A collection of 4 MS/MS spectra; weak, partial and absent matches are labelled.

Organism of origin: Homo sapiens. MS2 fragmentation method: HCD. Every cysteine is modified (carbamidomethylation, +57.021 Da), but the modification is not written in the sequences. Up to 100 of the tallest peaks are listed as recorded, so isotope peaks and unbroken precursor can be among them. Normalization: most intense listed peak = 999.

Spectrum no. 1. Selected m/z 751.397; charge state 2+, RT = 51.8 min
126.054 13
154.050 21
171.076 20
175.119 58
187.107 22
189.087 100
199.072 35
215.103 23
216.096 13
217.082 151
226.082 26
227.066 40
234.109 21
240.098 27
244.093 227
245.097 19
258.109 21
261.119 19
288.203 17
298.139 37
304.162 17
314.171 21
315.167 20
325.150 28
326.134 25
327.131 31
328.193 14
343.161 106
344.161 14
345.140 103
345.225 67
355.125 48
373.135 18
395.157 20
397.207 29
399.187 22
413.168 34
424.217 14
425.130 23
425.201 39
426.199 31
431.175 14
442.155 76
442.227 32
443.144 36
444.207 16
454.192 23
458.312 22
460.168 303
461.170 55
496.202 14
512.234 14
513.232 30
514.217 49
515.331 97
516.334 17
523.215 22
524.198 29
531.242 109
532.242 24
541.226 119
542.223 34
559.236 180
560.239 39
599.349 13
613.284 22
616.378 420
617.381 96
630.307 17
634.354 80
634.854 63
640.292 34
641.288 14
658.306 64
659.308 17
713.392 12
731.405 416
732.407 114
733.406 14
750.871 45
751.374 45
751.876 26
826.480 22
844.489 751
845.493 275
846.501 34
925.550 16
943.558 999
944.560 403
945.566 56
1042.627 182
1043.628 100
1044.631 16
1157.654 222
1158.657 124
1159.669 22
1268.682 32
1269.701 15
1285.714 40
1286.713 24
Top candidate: SEQDVVIDTGLGLR
Est. probability: 99%
Assignments:
175.12 → y1
187.11 → DV-CO internal
189.09 → a2
199.07 → b2-H2O
215.10 → DV internal
216.10 → QD-CO internal
217.08 → b2
240.10 → EQ-H2O internal
244.09 → QD internal
245.10 → QD internal isotope
258.11 → EQ internal
288.20 → y2
314.17 → DVV internal
327.13 → b3-H2O
343.16 → QDV internal
344.16 → QDV internal isotope
345.14 → b3
345.23 → y3
355.13 → EQD-H2O internal
373.14 → EQD internal
442.16 → b4-H2O
442.23 → QDVV internal
443.14 → b4-NH3
458.31 → y4
460.17 → b4
461.17 → b4 isotope
515.33 → y5
516.33 → y5 isotope
531.24 → a5
532.24 → a5 isotope
541.23 → b5-H2O
559.24 → b5
560.24 → b5 isotope
599.35 → y6-NH3
616.38 → y6
617.38 → y6 isotope
630.31 → a6
634.35 → y12-H2O++
634.85 → y12-H2O++ isotope
640.29 → b6-H2O
658.31 → b6
659.31 → b6 isotope
713.39 → y7-H2O
731.41 → y7
732.41 → y7 isotope
733.41 → y7 2nd isotope
826.48 → y8-H2O
844.49 → y8
845.49 → y8 isotope
846.50 → y8 2nd isotope
925.55 → y9-H2O
943.56 → y9
944.56 → y9 isotope
945.57 → y9 2nd isotope
1042.63 → y10
1043.63 → y10 isotope
1044.63 → y10 2nd isotope
1157.65 → y11
1158.66 → y11 isotope
1159.67 → y11 2nd isotope
1268.68 → y12-NH3
1285.71 → y12
1286.71 → y12 isotope

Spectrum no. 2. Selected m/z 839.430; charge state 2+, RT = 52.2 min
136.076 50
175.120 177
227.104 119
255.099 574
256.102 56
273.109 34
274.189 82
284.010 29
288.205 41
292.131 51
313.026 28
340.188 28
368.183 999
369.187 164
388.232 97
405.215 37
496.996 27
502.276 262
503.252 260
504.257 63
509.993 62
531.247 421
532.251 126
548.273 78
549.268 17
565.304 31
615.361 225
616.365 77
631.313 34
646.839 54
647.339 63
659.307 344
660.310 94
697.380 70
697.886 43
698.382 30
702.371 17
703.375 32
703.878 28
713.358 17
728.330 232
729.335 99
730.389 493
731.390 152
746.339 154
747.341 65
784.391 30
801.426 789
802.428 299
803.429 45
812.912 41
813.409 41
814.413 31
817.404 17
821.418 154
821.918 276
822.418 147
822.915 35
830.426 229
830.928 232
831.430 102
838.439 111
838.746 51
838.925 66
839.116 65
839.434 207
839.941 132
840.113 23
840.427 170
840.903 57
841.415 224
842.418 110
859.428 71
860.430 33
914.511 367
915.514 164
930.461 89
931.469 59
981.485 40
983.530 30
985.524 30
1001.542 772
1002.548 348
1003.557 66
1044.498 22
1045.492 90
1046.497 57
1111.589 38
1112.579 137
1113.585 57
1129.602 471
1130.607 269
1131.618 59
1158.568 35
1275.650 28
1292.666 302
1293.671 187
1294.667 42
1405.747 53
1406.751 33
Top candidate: [+42.0106]-TELYQSLADLNNVR
Est. probability: 99%
Assignments:
136.08 → immonium Y
175.12 → y1
255.10 → b2-H2O
256.10 → b2-H2O isotope
273.11 → b2
274.19 → y2
292.13 → YQ internal
368.18 → b3-H2O
369.19 → b3-H2O isotope
388.23 → y3
405.22 → LYQ internal
502.28 → y4
531.25 → b4-H2O
532.25 → b4-H2O isotope
565.30 → y10++
615.36 → y5
616.37 → y5 isotope
646.84 → y11++
647.34 → y11++ isotope
659.31 → b5-H2O
660.31 → b5-H2O isotope
703.38 → y12++
703.88 → y12++ isotope
713.36 → y6-NH3
730.39 → y6
731.39 → y6 isotope
746.34 → b6-H2O
747.34 → b6-H2O isotope
801.43 → y7
802.43 → y7 isotope
803.43 → y7 2nd isotope
830.43 → parent-H2O++
830.93 → parent-H2O++ isotope
831.43 → parent-H2O++ 2nd isotope
839.43 → parent++
839.94 → parent++ isotope
859.43 → b7-H2O
860.43 → b7-H2O isotope
914.51 → y8
915.51 → y8 isotope
930.46 → b8-H2O
931.47 → b8-H2O isotope
983.53 → y9-H2O
1001.54 → y9
1002.55 → y9 isotope
1003.56 → y9 2nd isotope
1045.49 → b9-H2O
1046.50 → b9-H2O isotope
1111.59 → y10-H2O
1112.58 → y10-NH3
1113.59 → y10-NH3 isotope
1129.60 → y10
1130.61 → y10 isotope
1131.62 → y10 2nd isotope
1158.57 → b10-H2O
1275.65 → y11-NH3
1292.67 → y11
1293.67 → y11 isotope
1294.67 → y11 2nd isotope
1405.75 → y12
1406.75 → y12 isotope

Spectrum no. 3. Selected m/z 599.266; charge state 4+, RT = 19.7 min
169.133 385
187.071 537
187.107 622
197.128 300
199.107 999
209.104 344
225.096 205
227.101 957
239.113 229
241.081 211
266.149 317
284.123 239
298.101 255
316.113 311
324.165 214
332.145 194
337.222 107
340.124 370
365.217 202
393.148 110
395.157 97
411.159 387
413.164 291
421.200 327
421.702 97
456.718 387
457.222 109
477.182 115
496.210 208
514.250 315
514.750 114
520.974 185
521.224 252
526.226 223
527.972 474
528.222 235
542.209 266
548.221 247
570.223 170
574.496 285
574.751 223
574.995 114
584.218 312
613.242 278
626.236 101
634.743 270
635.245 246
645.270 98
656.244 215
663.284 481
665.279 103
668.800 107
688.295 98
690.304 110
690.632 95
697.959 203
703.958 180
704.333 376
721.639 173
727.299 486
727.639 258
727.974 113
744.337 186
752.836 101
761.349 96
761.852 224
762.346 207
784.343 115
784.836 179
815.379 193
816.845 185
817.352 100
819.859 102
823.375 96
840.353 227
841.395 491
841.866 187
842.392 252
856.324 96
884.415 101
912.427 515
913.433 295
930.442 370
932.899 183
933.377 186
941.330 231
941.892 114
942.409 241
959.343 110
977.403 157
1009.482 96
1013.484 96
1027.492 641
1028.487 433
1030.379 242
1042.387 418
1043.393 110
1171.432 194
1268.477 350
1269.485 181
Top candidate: VPEGEEACGEAHTPPAVHSN[+0.9840]HAP
Est. probability: 99%
Assignments:
169.13 → a2
187.11 → y2
197.13 → b2
266.15 → PPA internal
284.12 → PEG internal
298.10 → EGE-H2O internal
316.11 → EGE internal
324.17 → y3
332.15 → y6++
340.12 → HSN[+0.9840] internal
365.22 → PPAV internal
411.16 → SN[+0.9840]HA internal
413.16 → PEGE internal
456.72 → y9-H2O++
457.22 → y9-H2O++ isotope
477.18 → HSN[+0.9840]H internal
514.25 → y10++
514.75 → y10++ isotope
526.23 → y5
542.21 → PEGEE internal
574.50 → y22++++
574.75 → y22++++ isotope
613.24 → PEGEEA internal
645.27 → y6-H2O
663.28 → y6
690.30 → y20+++
690.63 → y20+++ isotope
744.34 → y7-H2O
761.85 → y15++
815.38 → y8-H2O
816.85 → b16++
817.35 → b16++ isotope
841.87 → y16++
912.43 → y9-H2O
913.43 → y9-H2O isotope
930.44 → y9
932.90 → y18-H2O++
1009.48 → y10-H2O
1027.49 → y10
1028.49 → y10 isotope

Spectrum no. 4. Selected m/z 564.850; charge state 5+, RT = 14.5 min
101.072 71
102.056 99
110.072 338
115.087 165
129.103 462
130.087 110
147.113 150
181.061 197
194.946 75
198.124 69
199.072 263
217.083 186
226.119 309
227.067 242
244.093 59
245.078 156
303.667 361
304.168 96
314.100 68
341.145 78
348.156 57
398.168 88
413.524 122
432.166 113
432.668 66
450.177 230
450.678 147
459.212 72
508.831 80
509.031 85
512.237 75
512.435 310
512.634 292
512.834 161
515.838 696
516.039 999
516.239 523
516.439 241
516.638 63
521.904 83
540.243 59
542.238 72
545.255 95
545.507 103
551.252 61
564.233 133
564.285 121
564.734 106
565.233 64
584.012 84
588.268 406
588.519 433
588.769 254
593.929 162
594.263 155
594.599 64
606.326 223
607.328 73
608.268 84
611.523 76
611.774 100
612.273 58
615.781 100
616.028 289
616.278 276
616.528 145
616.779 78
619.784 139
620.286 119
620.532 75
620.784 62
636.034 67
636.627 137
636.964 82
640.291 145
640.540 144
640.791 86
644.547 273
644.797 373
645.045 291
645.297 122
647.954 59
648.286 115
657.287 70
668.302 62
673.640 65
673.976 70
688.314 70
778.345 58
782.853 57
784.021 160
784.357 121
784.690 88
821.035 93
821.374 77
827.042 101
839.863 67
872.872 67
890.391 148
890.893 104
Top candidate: EDPQGDAAQ[+0.9840]KTDTSHHDQDHPTFNK
Est. probability: 45%
Close rivals: EDPQ[+0.9840]GDAAQKTDTSHHDQDHPTFNK [40%]; EDPQGDAAQKTDTSHHDQDHPTFNK as its M+1 isotope [15%]
Assignments under the best match:
101.07 → immonium Q
102.06 → a1
110.07 → immonium H
129.10 → y1-H2O
130.09 → y1-NH3
147.11 → y1
217.08 → a2
227.07 → b2-H2O
244.09 → GDA internal
245.08 → b2
303.67 → y5++
304.17 → y5++ isotope
341.15 → DPQ internal
398.17 → DPQG internal
413.52 → y10+++
459.21 → y11+++
516.04 → y23^5
516.24 → y23^5 isotope
516.44 → y23^5 2nd isotope
516.64 → y23^5 3rd isotope
521.90 → y13+++
540.24 → PQGDAA internal
551.25 → y9++
593.93 → y15+++
594.26 → y15+++ isotope
594.60 → y15+++ 2nd isotope
606.33 → y5
607.33 → y5 isotope
619.78 → y10++
620.29 → y10++ isotope
620.78 → y10++ 2nd isotope
636.63 → y16+++
636.96 → y16+++ isotope
688.31 → y11++
827.04 → y22+++
839.86 → y14++
890.39 → y15++
890.89 → y15++ isotope